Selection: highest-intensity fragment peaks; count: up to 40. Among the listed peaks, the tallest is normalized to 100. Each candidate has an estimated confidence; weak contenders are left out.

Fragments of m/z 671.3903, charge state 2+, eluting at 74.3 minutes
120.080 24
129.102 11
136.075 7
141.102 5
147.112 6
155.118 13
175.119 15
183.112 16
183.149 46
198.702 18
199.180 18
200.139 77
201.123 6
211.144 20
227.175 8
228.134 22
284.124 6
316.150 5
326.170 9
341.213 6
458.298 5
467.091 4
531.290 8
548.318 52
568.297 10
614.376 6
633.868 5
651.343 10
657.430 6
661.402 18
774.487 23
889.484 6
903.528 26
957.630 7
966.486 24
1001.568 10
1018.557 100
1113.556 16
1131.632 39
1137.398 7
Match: LPIDELIPIYR
Probability correct: 99%
PTMs: none | Precursor error: -3.2 ppm | Matched intensity: 56% | Cleavages seen: 7 of 10 | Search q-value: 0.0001 | Neutral mass: 1340.766 Da
Fragment annotation:
175.119: y1
548.318: y4
661.402: y5
774.487: y6
903.528: y7
1018.557: y8
1131.632: y9
211.144: b2
568.297: b5
531.290: y4-NH3
183.149: a2
199.180: internal LI-CO
227.175: internal LI
326.170: internal PID
136.075: imm. Y

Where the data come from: Species of origin: Schistosoma mansoni. Sample details: material: esophageal fragment of adult worm; time: adult, 45 days after mouse infection. The proteins underwent trypsin digestion. Tandem mass spectra were obtained on Q Exactive HF.